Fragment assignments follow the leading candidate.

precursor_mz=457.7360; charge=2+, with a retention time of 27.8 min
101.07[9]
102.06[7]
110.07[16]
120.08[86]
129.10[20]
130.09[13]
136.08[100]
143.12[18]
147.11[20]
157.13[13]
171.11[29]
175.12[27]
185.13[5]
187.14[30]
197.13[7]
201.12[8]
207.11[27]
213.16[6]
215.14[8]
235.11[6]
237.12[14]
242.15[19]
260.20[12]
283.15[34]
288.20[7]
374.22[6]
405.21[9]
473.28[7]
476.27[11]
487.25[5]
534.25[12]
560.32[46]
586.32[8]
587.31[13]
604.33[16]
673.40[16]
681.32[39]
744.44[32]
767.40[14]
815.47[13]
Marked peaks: 147.11 -> y1; 260.20 -> y2; 476.27 -> y4; 604.33 -> y5; 767.40 -> y6; 129.10 -> y1-H2O; 130.09 -> y1-NH3; 586.32 -> y5-H2O; 587.31 -> y5-NH3; 283.15 -> a2; 101.07 -> immonium Q; 102.06 -> immonium E; 120.08 -> immonium F; 136.08 -> immonium Y
Sequence: FYQSEIK
Assignment confidence: firm
Formula: C43H63N9O13; Calculated monoisotopic mass: 913.4545 Da; Error: +3.2 ppm; Explained intensity: 46%; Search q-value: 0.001; Source protein: Protein mono-ADP-ribosyltransferase PARP14 (PARP14, Q460N5); Location: 760-766; Species: Homo sapiens; Measured neutral mass: 913.457 Da; Stretches of unproven order: S4-E5
Likely also present: VAAISVAQR/2 at m/z 457.78, with 171.11 -> b2; 175.12 -> y1; 242.15 -> b3; 374.22 -> y3; 473.28 -> y4; 560.32 -> y5; 673.40 -> y6; 744.44 -> y7; 815.47 -> y8

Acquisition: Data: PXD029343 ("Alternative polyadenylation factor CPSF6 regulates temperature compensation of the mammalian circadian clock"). Sample from Homo sapiens. The proteins underwent trypsin digestion. Fragmentation was carried out by HCD, with Q Exactive HF as the instrument.